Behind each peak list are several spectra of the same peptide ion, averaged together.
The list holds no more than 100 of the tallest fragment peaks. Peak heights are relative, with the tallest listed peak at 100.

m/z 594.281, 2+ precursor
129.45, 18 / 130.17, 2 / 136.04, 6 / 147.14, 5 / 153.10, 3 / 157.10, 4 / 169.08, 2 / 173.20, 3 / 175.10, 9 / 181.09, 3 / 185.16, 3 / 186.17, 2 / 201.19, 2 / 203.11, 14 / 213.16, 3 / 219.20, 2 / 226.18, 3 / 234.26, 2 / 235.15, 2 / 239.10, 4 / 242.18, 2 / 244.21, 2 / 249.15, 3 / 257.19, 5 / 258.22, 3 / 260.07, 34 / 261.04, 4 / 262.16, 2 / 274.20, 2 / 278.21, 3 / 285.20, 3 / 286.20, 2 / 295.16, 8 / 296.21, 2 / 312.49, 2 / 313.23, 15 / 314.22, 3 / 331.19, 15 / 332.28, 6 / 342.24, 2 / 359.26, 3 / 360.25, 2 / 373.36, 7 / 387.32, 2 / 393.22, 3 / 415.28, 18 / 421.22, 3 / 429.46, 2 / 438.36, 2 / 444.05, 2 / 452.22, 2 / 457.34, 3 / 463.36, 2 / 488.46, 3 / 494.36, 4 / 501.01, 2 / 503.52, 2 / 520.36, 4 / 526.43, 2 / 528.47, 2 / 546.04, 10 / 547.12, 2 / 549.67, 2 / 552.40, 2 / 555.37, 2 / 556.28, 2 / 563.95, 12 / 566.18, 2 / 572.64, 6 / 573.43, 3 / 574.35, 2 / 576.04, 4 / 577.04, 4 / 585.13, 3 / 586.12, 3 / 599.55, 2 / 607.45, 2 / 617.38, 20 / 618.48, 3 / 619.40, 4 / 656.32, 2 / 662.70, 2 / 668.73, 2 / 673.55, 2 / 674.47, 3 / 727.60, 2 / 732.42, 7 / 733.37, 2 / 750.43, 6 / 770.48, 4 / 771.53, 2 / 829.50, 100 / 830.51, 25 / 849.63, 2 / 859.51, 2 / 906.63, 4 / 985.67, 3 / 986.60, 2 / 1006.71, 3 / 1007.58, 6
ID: SDGVPDEDVVR
Reliability: very high
PTMs: none; Molecular formula: C48H78N14O21; Theoretical neutral mass: 1186.5466 Da; Intensity explained: 50%; Backbone bonds with an ion: 7 of 10; Residues whose order the peaks leave open: S1-D2, V9-R11
Identified fragments: 373.36 = y3 +VVR, 488.46 = y4 +D, 617.38 = y5 +E, 732.42 = y6 +D, 829.50 = y7 +P, 415.28 = y7++, 203.11 = b2 +SD, 260.07 = b3 +G, 359.26 = b4 +V, 257.19 = y2-NH3, 185.16 = b2-H2O, 242.18 = b3-H2O, 331.19 = a4, 175.10 = a2 or y1, 618.48 = y5 M+1, 733.37 = y6 M+1, 830.51 = y7 M+1

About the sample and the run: The specimen is from Zea mays. Ion dissociation was performed by HCD. Low-resolution MS/MS; allow 0.5 m/z on fragment masses.